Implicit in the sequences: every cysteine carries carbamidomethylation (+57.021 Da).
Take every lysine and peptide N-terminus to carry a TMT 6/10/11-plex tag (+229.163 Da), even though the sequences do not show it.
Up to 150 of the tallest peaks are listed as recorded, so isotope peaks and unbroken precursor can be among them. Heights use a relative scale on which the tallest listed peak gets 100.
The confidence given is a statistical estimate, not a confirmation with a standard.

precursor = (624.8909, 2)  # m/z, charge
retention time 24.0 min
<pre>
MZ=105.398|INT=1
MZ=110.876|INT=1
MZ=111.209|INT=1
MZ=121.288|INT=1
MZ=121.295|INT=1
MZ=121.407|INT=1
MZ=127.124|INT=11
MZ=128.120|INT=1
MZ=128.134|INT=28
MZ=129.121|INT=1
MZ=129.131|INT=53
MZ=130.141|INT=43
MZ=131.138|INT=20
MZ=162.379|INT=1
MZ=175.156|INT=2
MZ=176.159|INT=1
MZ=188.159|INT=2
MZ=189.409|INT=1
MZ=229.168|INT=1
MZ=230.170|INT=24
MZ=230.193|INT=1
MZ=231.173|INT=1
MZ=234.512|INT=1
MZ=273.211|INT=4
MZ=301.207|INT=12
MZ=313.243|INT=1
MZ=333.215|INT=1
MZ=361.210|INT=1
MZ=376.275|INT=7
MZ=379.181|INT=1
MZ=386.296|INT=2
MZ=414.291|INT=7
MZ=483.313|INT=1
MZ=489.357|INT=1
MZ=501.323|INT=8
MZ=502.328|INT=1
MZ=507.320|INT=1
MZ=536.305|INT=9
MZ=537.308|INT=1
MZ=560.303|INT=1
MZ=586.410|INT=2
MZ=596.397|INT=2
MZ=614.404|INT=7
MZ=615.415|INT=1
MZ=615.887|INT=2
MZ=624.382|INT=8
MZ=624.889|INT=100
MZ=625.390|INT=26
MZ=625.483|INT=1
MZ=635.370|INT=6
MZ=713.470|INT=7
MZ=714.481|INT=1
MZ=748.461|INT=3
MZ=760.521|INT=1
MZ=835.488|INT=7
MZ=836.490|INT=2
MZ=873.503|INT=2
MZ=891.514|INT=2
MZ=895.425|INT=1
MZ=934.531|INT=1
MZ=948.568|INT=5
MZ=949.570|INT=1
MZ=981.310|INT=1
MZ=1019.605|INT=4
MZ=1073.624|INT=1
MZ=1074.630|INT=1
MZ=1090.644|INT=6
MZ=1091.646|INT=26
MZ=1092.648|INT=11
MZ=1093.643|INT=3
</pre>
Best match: ALSLVCK [confident, 99%]
Modifications: only the fixed ones
Elemental formula: C50[13C]8H103N11[15N]2O14S
Monoisotopic mass: 1247.7677 Da
Precursor mass error: -0.4 ppm
Bond coverage: 6 of 6
Neutral mass: 1247.767 Da
Order not fixed by the main ion series: none
Ion assignments:
  376.275 y1
  536.305 y2
  635.370 y3
  748.461 y4
  835.488 y5
  948.568 y6
  301.207 b1
  414.291 b2
  501.323 b3
  614.404 b4
  713.470 b5
  873.503 b6
  483.313 b3-H2O
  596.397 b4-H2O
  273.211 a1
  386.296 a2
  586.410 a4
  615.887 prec-H2O 2+
  624.889 prec 2+
  230.170 whole tag
  127.124 reporter ion
  128.134 reporter ion
  129.131 reporter ion
  130.141 reporter ion
  131.138 reporter ion
  231.173 whole tag M+1
  502.328 b3 M+1
  537.308 y2 M+1
  625.390 prec 2+ M+1
  836.490 y5 M+1
  949.570 y6 M+1

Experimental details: The material is from Gallus gallus. The sample: strain: specific-pathogen-free chicken; material: bursa of Fabricius; fraction: 5. The proteins were cleaved with trypsin. Fragmentation: HCD; instrument: Q Exactive Plus.